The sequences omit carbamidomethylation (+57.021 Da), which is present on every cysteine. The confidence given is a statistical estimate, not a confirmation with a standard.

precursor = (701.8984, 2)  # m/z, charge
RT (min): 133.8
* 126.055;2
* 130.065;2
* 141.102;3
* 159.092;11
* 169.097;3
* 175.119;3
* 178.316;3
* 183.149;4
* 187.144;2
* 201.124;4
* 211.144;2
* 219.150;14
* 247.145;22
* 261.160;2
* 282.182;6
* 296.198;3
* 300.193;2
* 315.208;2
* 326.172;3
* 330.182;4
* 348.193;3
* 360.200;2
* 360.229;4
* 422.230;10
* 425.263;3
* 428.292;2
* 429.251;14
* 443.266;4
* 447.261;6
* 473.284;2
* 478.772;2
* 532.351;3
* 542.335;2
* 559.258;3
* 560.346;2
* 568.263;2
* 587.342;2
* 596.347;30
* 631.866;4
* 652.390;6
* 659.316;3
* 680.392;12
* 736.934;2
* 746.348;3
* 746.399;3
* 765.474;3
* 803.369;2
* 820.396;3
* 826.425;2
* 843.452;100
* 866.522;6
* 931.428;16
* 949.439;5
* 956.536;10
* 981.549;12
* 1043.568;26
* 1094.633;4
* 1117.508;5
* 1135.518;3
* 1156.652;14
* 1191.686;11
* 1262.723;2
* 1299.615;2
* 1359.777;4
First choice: VFLSLPCILNAR (firm, 99%)
Modifications: only the fixed ones
Elemental formula: C64H107N17O16S
Calculated monoisotopic mass: 1401.7802 Da
Cleavages seen: 8 of 11
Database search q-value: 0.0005
Organism: Homo sapiens
Observed mass: 1401.782 Da
Termini: one end was not made by the enzyme
Residues whose order the peaks leave open: V1-F2, C7-I8, N10-A11
Explained peaks:
  175.119 y1
  183.149 internal-LP-CO
  201.124 internal-LS
  211.144 internal-LP
  219.150 a2
  247.145 b2
  261.160 internal-FL
  330.182 internal-FLS-H2O
  348.193 internal-FLS
  360.200 y3
  360.229 b3
  422.230 y7^2
  429.251 b4-H2O
  447.261 b4
  473.284 y4
  478.772 y8^2
  532.351 a5
  542.335 b5-H2O
  560.346 b5
  746.399 y6
  826.425 y7-NH3
  843.452 y7
  956.536 y8
  1043.568 y9
  1156.652 y10

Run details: The sample originates from Homo sapiens. Protease for the digest: trypsin. Precursor fragmentation: HCD.